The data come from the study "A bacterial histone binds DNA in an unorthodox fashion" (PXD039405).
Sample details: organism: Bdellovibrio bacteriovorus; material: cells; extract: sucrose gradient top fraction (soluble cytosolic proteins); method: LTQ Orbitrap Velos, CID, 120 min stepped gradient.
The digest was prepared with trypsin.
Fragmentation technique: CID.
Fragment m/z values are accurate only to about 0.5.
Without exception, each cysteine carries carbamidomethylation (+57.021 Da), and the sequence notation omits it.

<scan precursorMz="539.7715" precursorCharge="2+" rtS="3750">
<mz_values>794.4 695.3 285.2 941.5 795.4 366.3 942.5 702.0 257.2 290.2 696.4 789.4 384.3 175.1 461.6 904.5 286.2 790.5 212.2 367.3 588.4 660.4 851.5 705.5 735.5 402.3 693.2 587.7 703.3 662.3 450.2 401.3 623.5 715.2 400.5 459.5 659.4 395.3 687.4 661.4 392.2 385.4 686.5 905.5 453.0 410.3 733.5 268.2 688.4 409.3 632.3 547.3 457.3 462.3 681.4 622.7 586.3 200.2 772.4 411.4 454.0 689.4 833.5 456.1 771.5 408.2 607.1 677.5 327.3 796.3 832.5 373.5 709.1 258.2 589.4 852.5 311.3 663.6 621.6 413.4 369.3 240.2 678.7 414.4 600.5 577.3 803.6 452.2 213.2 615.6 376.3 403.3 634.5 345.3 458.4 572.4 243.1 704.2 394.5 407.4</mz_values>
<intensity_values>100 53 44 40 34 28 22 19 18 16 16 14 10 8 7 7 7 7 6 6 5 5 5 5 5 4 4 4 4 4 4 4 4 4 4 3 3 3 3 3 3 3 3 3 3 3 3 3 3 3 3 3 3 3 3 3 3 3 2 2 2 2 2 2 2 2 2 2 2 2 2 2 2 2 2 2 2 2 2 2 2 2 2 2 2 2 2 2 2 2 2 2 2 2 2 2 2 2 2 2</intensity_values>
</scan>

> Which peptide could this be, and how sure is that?
HFVYLEDR
Est. probability: 99%
Other possibilities: none found

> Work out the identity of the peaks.
y1 (175.1); y2 (290.2); y5 (695.3); y6 (794.4); y7 (941.5); b2 (285.2); b3 (384.3); b4 (547.3); b5 (660.4); b6 (789.4); b7 (904.5); b3-H2O (366.3); b6-H2O (771.5); a2 (257.2); b3-H2O isotope (367.3); b3 isotope (385.4); y5 isotope (696.4); b6 isotope (790.5); y6 isotope (795.4); b7 isotope (905.5); y7 isotope (942.5)